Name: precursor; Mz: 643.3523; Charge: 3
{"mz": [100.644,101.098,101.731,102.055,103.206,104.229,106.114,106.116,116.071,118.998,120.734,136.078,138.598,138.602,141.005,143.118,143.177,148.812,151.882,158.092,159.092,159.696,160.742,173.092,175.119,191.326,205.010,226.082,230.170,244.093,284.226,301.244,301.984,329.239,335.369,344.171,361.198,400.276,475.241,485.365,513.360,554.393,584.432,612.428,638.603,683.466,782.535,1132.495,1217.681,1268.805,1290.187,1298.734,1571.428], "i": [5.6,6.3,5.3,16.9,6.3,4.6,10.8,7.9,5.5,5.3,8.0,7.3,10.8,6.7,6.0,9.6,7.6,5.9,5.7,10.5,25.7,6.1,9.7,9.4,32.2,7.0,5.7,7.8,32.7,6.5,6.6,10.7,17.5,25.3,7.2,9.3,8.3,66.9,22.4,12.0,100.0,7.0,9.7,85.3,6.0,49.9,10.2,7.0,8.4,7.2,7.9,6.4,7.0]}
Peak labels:
513.360 b3
612.428 b4
400.276 b2
683.466 b5
230.170 whole tag
175.119 y1
159.092 Imm-W
329.239 b1
475.241 y3
102.055 Imm-E
485.365 a3
301.244 a1
158.092 y1-NH3
782.535 b6
584.432 a4
344.171 y2-NH3
361.198 y2
226.082 internal EN-H2O
244.093 internal EN
Putative IDs:
  [+229.1629]-VAIVAVAENELDNWR [99%]
PTMs: a TMT 6/10/11-plex tag on the N-terminus | Elemental formula: C83[13C]4H139N22[15N]O26 | Theoretical neutral mass: 1927.0366 Da | Error: -0.8 ppm | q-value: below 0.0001 | Protein: Pseudouridylate synthase 7 homolog (Pus7, Q9VSK9) | Neutral mass: 1927.035 Da | Residues the ladder does not order: A7-D12

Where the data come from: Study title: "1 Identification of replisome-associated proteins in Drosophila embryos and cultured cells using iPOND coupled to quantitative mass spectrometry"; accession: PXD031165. The sample is from Drosophila melanogaster. Sample details: material: whole embryos; time: 3-5 h after egg laying (post-MZT); extract: iPOND streptavidin pull-down of EdU-labelled nascent chromatin; multiplexed conditions: EdU pulse and thymidine chase replicates. The enzyme used for digestion was trypsin. Ion dissociation was performed by HCD.